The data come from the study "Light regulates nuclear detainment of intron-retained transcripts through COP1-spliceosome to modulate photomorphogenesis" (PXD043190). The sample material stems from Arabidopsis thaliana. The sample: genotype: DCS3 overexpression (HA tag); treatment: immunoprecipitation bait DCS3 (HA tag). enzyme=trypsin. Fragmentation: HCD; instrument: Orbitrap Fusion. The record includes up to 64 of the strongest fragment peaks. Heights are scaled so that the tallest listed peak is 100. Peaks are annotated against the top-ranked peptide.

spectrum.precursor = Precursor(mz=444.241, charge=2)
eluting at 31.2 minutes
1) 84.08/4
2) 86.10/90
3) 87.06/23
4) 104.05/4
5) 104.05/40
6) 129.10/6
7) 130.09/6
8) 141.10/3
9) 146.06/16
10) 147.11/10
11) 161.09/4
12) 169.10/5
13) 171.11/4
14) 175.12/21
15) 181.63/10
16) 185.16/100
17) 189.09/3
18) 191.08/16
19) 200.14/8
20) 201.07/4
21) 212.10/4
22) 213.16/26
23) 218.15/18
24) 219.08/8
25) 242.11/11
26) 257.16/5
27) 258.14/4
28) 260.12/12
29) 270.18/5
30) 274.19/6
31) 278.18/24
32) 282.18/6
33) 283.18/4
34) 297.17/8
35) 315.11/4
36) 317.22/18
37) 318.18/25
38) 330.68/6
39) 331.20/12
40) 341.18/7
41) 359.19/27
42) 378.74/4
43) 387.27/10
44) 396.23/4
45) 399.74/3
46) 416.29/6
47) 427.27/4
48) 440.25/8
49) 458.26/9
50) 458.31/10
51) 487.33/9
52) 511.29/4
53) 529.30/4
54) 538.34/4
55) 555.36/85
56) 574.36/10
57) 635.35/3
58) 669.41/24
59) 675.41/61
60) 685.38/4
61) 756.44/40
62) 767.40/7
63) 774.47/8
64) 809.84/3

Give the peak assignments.
y_1 +R	175.12
y_2 +V	274.19
y_3 +L	387.27
y_4 +A	458.31
y_5 +P	555.36
y_5 2+	278.18
y_6 +N	669.41
y_7 +S	756.44
b_2 +MS	219.08
y_2-NH3	257.16
y_5-NH3	538.34
b_2-H2O	201.07
b_3-H2O	315.11
a_2	191.08
int(PA-CO)	141.10
int(PA)	169.10
int(LV-CO)	185.16
int(NP)	212.10
int(LV)	213.16
int(PAL)	282.18
int(NPAL)	396.23
Imm-L/I	86.10
Imm-N	87.06
Imm-M	104.05

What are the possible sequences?
1) MSNPALVR (confident, 99%)

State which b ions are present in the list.
b2.

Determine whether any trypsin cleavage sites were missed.
No site was missed.

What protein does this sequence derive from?
110 kDa U5 small nuclear ribonucleoprotein component CLO (CLO, Q9LNC5), residues 132 to 139 (shared; other genes: 9).